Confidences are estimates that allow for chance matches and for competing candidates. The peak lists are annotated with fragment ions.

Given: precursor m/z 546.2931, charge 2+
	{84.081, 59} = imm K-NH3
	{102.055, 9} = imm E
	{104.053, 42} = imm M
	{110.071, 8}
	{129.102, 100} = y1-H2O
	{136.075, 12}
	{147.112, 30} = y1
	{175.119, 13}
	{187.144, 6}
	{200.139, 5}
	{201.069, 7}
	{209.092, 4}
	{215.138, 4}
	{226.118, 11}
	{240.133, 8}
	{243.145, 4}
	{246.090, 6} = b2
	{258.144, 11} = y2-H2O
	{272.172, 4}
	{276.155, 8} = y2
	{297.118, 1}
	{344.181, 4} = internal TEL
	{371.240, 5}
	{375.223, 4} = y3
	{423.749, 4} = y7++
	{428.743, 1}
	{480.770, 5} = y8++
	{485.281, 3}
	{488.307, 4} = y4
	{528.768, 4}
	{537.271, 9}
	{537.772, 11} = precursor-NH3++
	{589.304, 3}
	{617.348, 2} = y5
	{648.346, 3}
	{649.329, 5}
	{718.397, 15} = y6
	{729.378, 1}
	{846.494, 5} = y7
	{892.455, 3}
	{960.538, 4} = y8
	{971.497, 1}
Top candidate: MNKTELVEK (very high)
PTMs: none
Formula: C46H82N12O16S
Calculated mass: 1090.5692 Da
Mass error: +2.2 ppm
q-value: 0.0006

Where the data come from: The enzyme used for digestion was trypsin. The instrument was Q Exactive HF.